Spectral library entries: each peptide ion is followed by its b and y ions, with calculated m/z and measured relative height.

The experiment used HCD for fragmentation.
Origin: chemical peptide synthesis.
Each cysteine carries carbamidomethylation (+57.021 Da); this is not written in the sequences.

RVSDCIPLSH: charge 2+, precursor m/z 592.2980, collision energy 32
```text
156.077 -> 1.00 <y1>
243.109 -> 0.65 <y2>
309.637 -> 0.01 <b5²⁺>
356.193 -> 0.05 <y3>
366.179 -> 0.05 <b6²⁺>
414.705 -> 0.06 <b7²⁺>
453.246 -> 0.33 <y4>
458.236 -> 0.27 <b4>
566.330 -> 0.01 <y5>
618.266 -> 0.28 <b5>
726.360 -> 0.02 <y6>
731.350 -> 0.63 <b6>
828.403 -> 0.03 <b7>
941.487 -> 0.38 <b8>
1028.519 -> 0.40 <b9>
```

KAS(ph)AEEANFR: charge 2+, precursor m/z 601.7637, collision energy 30
```text
175.119 -> 0.19 <y1>
200.139 -> 0.93 <b2>
322.187 -> 0.09 <y2>
367.138 -> 0.07 <b3>
436.230 -> 0.15 <y3>
567.217 -> 0.07 <b5>
636.310 -> 0.53 <y5>
696.260 -> 0.04 <b6>
765.353 -> 0.53 <y6>
767.297 -> 0.04 <b7>
836.390 -> 1.00 <y7>
881.340 -> 0.04 <b8>
1003.388 -> 0.38 <y8>
1074.425 -> 0.09 <y9>
```

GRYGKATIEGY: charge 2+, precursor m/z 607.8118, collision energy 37
```text
182.081 -> 1.00 <y1>
214.130 -> 0.19 <b2>
239.103 -> 0.56 <y2>
281.658 -> 0.06 <b5²⁺>
317.177 -> 0.14 <b6²⁺>
367.701 -> 0.24 <b7²⁺>
368.145 -> 0.04 <y3>
377.193 -> 0.04 <b3>
424.243 -> 0.08 <b8²⁺>
434.215 -> 0.15 <b4>
488.764 -> 0.08 <b9²⁺>
517.275 -> 0.06 <b10²⁺>
562.310 -> 0.44 <b5>
633.347 -> 0.39 <b6>
734.394 -> 0.54 <b7>
847.478 -> 0.19 <b8>
976.521 -> 0.22 <b9>
1033.542 -> 0.08 <b10>
```

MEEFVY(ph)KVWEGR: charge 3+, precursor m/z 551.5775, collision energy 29
```text
175.119 -> 0.26 <y1>
232.140 -> 0.33 <y2>
261.090 -> 0.72 <b2>
361.183 -> 0.21 <y3>
390.133 -> 0.28 <b3>
509.231 -> 0.50 <y7²⁺>
547.262 -> 0.77 <y4>
558.766 -> 0.68 <y8²⁺>
632.300 -> 1.00 <y9²⁺>
646.331 -> 0.30 <y5>
696.821 -> 0.86 <y10²⁺>
761.342 -> 0.50 <y11²⁺>
774.426 -> 0.21 <y6>
1017.455 -> 0.25 <y7>
1116.524 -> 0.08 <y8>
```

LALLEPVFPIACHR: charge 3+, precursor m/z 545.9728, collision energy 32
```text
175.119 -> 0.06 <y1>
185.128 -> 0.33 <b2>
298.213 -> 0.17 <b3>
312.178 -> 0.03 <y2>
377.195 -> 0.29 <y6²⁺>
450.729 -> 0.27 <y7²⁺>
472.209 -> 0.05 <y3>
500.263 -> 0.02 <y8²⁺>
540.339 -> 0.05 <b5>
543.246 -> 0.22 <y4>
548.790 -> 0.39 <y9²⁺>
613.311 -> 0.03 <y10²⁺>
637.392 -> 0.03 <b6>
656.330 -> 0.10 <y5>
736.460 -> 0.03 <b7>
753.382 -> 1.00 <y6>
900.451 -> 0.33 <y7>
999.519 -> 0.06 <y8>
1096.572 -> 0.24 <y9>
1225.615 -> 0.01 <y10>
```

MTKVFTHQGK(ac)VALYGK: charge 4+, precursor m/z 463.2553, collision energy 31
```text
147.113 -> 0.27 <y1>
204.134 -> 0.78 <y2>
233.095 -> 0.11 <b2>
240.644 -> 0.04 <y4²⁺>
361.190 -> 0.04 <b3>
367.198 -> 1.00 <y3>
400.878 -> 0.07 <b10³⁺>
460.259 -> 0.09 <b4>
480.282 -> 0.66 <y4>
487.250 -> 0.12 <b8²⁺>
515.761 -> 0.07 <b9²⁺>
551.319 -> 0.51 <y5>
571.819 -> 0.03 <y10²⁺>
600.813 -> 0.70 <b10²⁺>
607.327 -> 0.03 <b5>
650.348 -> 0.21 <b11²⁺>
745.412 -> 0.08 <y13²⁺>
845.434 -> 0.04 <b7>
```

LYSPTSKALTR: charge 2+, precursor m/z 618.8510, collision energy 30
```text
175.119 -> 0.06 <y1>
277.155 -> 0.32 <b2>
364.187 -> 0.14 <b3>
388.735 -> 0.05 <y7²⁺>
389.251 -> 0.03 <y3>
437.261 -> 0.63 <y8²⁺>
460.288 -> 0.09 <y4>
480.777 -> 1.00 <y9²⁺>
481.271 -> 0.27 <b9²⁺>
562.309 -> 0.19 <y10²⁺>
588.383 -> 0.05 <y5>
675.415 -> 0.12 <y6>
776.462 -> 0.12 <y7>
873.515 -> 0.55 <y8>
960.547 -> 0.51 <y9>
961.535 -> 0.13 <b9>
1123.611 -> 0.05 <y10>
```

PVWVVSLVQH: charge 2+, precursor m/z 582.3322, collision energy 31
```text
156.077 -> 0.45 <y1>
197.128 -> 1.00 <b2>
284.135 -> 0.29 <y2>
383.204 -> 0.94 <y3>
482.276 -> 0.40 <b4>
496.288 -> 0.12 <y4>
581.345 -> 0.10 <b5>
583.320 -> 0.50 <y5>
668.377 -> 0.07 <b6>
682.388 -> 0.70 <y6>
781.457 -> 0.48 <y7>
967.536 -> 0.92 <y8>
1066.604 -> 0.14 <y9>
```

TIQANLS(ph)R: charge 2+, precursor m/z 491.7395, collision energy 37
```text
175.119 -> 0.70 <y1>
215.139 -> 1.00 <b2>
342.117 -> 0.12 <y2>
343.198 -> 0.24 <b3>
414.235 -> 0.05 <b4>
569.244 -> 0.08 <y4>
```

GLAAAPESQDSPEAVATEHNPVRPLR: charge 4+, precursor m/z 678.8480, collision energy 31
```text
171.113 -> 0.25 <b2>
175.119 -> 0.13 <y1>
242.150 -> 0.40 <b3>
313.187 -> 0.28 <b4>
384.224 -> 0.22 <b5>
494.794 -> 0.07 <y8²⁺>
541.357 -> 0.07 <y4>
559.315 -> 0.01 <y9²⁺>
562.641 -> 0.10 <y15³⁺>
609.839 -> 0.12 <y10²⁺>
645.357 -> 0.30 <y11²⁺>
672.680 -> 0.04 <y18³⁺>
694.891 -> 0.18 <y12²⁺>
730.410 -> 0.24 <y13²⁺>
777.056 -> 1.00 <y21³⁺>
794.931 -> 0.09 <y14²⁺>
800.735 -> 0.16 <y22³⁺>
843.458 -> 0.60 <y15²⁺>
886.974 -> 0.36 <y16²⁺>
944.487 -> 0.31 <y17²⁺>
1008.516 -> 0.10 <y18²⁺>
1052.032 -> 0.49 <y19²⁺>
1116.554 -> 0.10 <y20²⁺>
1165.080 -> 0.04 <y21²⁺>
```